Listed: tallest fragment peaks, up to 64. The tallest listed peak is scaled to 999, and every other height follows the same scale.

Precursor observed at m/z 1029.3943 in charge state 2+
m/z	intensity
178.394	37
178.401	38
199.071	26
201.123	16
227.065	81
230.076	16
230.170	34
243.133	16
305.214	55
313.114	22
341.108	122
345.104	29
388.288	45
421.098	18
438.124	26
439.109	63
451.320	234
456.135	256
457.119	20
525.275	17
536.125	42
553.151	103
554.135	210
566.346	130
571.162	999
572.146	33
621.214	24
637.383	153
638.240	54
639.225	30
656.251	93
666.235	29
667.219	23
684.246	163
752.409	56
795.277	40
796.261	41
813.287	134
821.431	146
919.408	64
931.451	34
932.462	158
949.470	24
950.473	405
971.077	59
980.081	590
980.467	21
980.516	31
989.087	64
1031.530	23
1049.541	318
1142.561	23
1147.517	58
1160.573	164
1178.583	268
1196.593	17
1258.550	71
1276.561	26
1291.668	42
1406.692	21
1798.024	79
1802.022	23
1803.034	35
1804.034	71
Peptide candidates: {"[+42.0106]-S[+79.9663]DNDDIEVES[+79.9663]DADK[+304.2071]": 0.99}
Modifications: acetylation on the N-terminus, phosphorylation on S1, phosphorylation on S10 and a TMTpro tag on K14; Intensity explained: 61%; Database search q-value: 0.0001
Annotated peaks: 227.07 -> b_2-98 | 230.08 -> int. DN | 243.13 -> int. IE | 305.21 -> whole tag | 341.11 -> b_3-98 | 345.10 -> int. DND | 451.32 -> y_1 | 456.14 -> b_4-98 | 525.28 -> y_7-98^2 | 566.35 -> y_2 | 571.16 -> b_5-98 | 637.38 -> y_3 | 684.25 -> b_6-98 | 752.41 -> y_4 | 813.29 -> b_7-98 | 821.43 -> y_5-98 | 919.41 -> y_5 | 950.47 -> y_6-98 | 1049.54 -> y_7-98 | 1147.52 -> y_7 | 1178.58 -> y_8-98 | 1258.55 -> y_8-18 | 1276.56 -> y_8 | 1291.67 -> y_9-98 | 1406.69 -> y_10-98

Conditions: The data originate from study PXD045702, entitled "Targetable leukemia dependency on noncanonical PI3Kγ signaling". Material from Homo sapiens was analysed. Recorded for this sample: extract: phosphopeptide enrichment (Fe-NTA). Protein digestion was performed with trypsin. Precursors were fragmented using HCD; instrument: Orbitrap Fusion Lumos.